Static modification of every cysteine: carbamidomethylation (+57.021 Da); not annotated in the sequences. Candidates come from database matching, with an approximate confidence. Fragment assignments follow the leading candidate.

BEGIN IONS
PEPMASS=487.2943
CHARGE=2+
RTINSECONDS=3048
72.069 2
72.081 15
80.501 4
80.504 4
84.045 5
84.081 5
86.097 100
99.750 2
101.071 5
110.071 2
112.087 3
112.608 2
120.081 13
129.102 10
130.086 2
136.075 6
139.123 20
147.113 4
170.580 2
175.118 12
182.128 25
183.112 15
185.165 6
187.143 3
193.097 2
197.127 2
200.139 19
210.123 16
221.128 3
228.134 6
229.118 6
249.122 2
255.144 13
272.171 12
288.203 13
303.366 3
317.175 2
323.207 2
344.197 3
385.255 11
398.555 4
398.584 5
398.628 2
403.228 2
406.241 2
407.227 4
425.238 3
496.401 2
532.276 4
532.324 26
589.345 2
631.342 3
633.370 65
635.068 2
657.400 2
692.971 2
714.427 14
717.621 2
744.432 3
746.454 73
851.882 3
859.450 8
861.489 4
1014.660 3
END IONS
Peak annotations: 86.097 [imm. L/I], 746.454 [y6], 633.370 [y5], 532.324 [y4], 200.139 [a2], 210.123 [b2-H2O], 72.081 [imm. V], 120.081 [imm. F], 255.144 [y2-NH3], 175.118 [y1], 272.171 [y2], 385.255 [y3], 228.134 [b2], 101.071 [a1], 84.045 [imm. Q-NH3], 425.238 [b4-NH3], 112.087 [imm. R-NH3], 221.128 [internal TF-CO], 249.122 [internal TF], 323.207 [b3-H2O]
Proposed peptide: QVITFIPR, 99%
Formula: C46H76N12O11 | Error: -1.6 ppm | Matched intensity: 65% | Bonds covered: 6 of 7 | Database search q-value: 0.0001 | From protein: Phosphatidylinositol-4,5-bisphosphate 4-phosphatase (A0A3Q0KD87) | Organism: Schistosoma mansoni | Measured neutral mass: 972.574 Da | Residues whose order the peaks leave open: Q1-V2

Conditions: The biological source of the sample is Schistosoma mansoni. Conditions of this sample: material: esophageal fragment of adult worm; time: adult, 45 days after mouse infection. The digest was prepared with trypsin. Spectrometer: Q Exactive HF.